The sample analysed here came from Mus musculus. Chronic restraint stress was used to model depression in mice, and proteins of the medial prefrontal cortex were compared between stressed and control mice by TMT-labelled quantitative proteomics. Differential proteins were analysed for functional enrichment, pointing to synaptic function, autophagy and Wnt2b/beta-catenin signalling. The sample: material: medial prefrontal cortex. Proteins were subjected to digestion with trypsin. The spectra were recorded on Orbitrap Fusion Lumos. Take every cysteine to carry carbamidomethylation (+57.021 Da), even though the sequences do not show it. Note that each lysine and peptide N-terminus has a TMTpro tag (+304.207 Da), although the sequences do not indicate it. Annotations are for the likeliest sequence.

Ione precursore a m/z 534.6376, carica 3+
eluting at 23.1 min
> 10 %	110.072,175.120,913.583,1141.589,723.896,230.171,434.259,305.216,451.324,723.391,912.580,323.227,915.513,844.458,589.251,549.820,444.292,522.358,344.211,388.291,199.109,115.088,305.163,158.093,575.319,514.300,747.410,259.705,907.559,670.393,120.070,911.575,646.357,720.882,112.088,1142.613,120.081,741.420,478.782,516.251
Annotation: 175.120 y1 +R, 575.319 y5, 646.357 y6 +A, 747.410 y7 +T, 844.458 y8 +P, 1141.589 y11 +PEA, 344.211 b3^2+ +RPE, 478.782 b6^2+ +APT, 514.300 b7^2+ +A, 549.820 b8^2+ +A, 158.093 y1-NH3, 670.393 b3-NH3, 741.420 b4-NH3, 112.088 R-NH3 immonium, 305.216 intact tag
Possible identities:
* RPEAPTAALSER	firm
Theoretical neutral mass: 1600.8858 Da; Explained intensity: 34%; Cleavages seen: 8 of 11; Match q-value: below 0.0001; From protein: Calcipressin-3 (Rcan3, Q9JKK0); Precursor neutral mass: 1600.891 Da